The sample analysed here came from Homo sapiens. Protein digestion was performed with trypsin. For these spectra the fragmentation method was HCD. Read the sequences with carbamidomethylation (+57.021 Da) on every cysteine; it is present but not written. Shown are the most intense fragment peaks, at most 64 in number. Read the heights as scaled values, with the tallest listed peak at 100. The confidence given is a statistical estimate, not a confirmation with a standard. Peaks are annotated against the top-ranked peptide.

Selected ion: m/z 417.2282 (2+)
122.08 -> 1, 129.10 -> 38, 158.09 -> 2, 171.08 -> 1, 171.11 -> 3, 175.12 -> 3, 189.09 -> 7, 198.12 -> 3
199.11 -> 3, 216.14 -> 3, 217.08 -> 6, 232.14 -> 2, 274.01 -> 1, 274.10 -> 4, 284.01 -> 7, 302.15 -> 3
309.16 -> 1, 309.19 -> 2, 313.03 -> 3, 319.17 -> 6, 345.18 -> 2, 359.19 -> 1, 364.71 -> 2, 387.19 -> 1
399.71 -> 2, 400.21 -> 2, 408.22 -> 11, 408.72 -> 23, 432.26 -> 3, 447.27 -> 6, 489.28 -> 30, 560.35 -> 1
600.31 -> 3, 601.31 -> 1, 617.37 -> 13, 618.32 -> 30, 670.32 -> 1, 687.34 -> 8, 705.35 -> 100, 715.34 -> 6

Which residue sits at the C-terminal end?
Arginine (R)

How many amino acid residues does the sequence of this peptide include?
Number of residues: 8.

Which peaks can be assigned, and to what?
[(175.12, "y1"), (232.14, "y2"), (319.17, "y3"), (432.26, "y4"), (489.28, "y5"), (618.32, "y6"), (705.35, "y7"), (216.14, "b2"), (345.18, "b3"), (158.09, "y1-NH3"), (302.15, "y3-NH3"), (600.31, "y6-H2O"), (687.34, "y7-H2O"), (198.12, "b2-H2O"), (199.11, "b2-NH3"), (408.22, "precursor-H2O++"), (408.72, "precursor-NH3++"), (171.11, "internal GL"), (189.09, "internal SE-CO"), (217.08, "internal SE"), (274.10, "internal SEG"), (387.19, "internal SEGL")]

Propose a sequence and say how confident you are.
KSEGLSGR [0.99]